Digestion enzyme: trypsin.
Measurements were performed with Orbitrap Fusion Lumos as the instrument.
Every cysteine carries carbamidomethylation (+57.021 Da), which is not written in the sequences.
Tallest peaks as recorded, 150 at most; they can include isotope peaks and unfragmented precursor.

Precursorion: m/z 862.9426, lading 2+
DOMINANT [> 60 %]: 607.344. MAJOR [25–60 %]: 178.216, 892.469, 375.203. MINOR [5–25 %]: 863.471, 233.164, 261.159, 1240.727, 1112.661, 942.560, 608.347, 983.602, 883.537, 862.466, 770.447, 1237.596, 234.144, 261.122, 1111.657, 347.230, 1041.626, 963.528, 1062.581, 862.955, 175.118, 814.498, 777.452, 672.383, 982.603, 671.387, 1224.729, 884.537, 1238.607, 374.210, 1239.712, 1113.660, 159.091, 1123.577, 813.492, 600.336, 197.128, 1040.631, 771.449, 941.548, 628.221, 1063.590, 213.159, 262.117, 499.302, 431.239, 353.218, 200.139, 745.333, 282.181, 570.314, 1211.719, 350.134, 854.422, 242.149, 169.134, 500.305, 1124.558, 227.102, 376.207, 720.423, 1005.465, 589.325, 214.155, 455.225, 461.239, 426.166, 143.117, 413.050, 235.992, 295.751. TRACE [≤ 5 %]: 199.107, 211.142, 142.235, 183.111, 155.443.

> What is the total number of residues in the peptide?
14 residues long.

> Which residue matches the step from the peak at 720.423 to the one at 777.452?
Gap 57.029: glycine (G), residue mass 57.021.

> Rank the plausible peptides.
IFNLNCWGIPYLSK
Reliability: 0.99
Also possible: n/a

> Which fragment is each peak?
234.144	y2
347.230	y3
607.344	y5
720.423	y6
777.452	y7
963.528	y8
1237.596	y10
261.159	b2
375.203	b3
1005.465	b8
589.325	y5-18
745.333	b6-17
233.164	a2
854.422	parent-17^2+
374.210	IPY internal
461.239	PYLS internal
159.091	imm(W)
376.207	b3 M+1
608.347	y5 M+1
1238.607	y10 M+1

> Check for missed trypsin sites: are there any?
No, none.

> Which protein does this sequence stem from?
Sphingomyelin phosphodiesterase 2 (SMPD2, O60906), residues 11 to 24.

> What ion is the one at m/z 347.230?
The peak at m/z 347.230 belongs to y3, i.e. the last 3 residues (LSK), charge 1+.